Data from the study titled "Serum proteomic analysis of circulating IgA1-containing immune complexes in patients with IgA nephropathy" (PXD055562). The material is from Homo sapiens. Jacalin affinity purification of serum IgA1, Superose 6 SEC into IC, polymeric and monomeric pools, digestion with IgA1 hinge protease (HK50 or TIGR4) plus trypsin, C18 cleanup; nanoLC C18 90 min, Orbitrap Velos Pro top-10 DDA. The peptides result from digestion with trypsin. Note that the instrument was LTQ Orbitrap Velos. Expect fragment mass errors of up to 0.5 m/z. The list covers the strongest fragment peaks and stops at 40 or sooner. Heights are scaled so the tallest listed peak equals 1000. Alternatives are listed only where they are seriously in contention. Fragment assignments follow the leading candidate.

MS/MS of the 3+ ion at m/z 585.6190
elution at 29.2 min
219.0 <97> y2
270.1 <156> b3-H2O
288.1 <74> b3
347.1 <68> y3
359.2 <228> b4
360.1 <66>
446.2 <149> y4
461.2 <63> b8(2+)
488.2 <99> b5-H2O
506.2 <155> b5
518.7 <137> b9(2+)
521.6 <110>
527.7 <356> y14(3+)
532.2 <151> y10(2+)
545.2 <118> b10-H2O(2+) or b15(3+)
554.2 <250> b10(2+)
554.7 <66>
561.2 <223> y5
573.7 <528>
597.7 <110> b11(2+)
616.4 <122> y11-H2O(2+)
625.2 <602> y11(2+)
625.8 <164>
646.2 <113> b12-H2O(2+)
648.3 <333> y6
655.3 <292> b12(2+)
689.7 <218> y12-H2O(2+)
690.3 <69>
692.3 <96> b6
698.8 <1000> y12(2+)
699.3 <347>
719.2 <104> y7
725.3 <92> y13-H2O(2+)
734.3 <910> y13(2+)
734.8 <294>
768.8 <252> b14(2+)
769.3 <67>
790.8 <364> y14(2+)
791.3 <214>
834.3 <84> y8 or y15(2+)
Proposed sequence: SSLAFWKTDASDVKPC
Confidence: 0.99
Elemental formula: C78H119N19O25S
Monoisotopic mass: 1753.8345 Da
Precursor error: +0.4 ppm
Backbone bonds with an ion: 12 of 15
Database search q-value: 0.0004
Observed mass: 1753.835 Da
Peptide ends: one end was not made by the enzyme
Residues whose order the peaks leave open: K7-T8, P15-C16